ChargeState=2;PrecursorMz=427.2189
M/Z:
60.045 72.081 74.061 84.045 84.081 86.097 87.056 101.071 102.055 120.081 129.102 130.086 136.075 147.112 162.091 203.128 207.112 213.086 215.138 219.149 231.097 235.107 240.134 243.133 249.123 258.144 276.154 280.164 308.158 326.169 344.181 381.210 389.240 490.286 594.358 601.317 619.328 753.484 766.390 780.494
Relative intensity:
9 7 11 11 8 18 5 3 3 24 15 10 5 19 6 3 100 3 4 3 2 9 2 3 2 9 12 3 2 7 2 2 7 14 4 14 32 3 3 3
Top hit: SFETLEK - 99%
Chemical formula: C38H60N8O14 | Monoisotopic mass: 852.4229 Da | Cleavages seen: 6 of 6 | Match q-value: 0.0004 | Measured neutral mass: 852.423 Da
Peak labels: a1 = 60.045 | immonium T = 74.061 | immonium E-H2O = 84.045 | immonium K-NH3 = 84.081 | immonium L/I = 86.097 | immonium E = 102.055 | immonium F = 120.081 | y1-H2O = 129.102 | y1-NH3 = 130.086 | y1 = 147.112 | a2 = 207.112 | internal-ET-H2O = 213.086 | internal-TL = 215.138 | internal-ET = 231.097 | b2 = 235.107 | internal-LE = 243.133 | y2-H2O = 258.144 | y2 = 276.154 | internal-ETL-H2O = 326.169 | internal-ETL = 344.181 | y3 = 389.240 | y4 = 490.286 | y5-H2O = 601.317 | y5 = 619.328 | y6 = 766.390

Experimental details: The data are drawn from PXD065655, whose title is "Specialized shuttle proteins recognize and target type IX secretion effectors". The sample comes from Flavobacterium johnsoniae. Experimental condition: strain: CJ1827 (streptomycin-resistant derivative of ATCC 17061); material: cell lysate; medium: Casitone Yeast Extract (CYE); extract: anti-GFP co-immunoprecipitation after DSSO cross-linking. The digest was prepared with trypsin. Measured on Q Exactive Plus. Processing: isotope clusters collapsed and converted to charge 1; other peaks left as measured.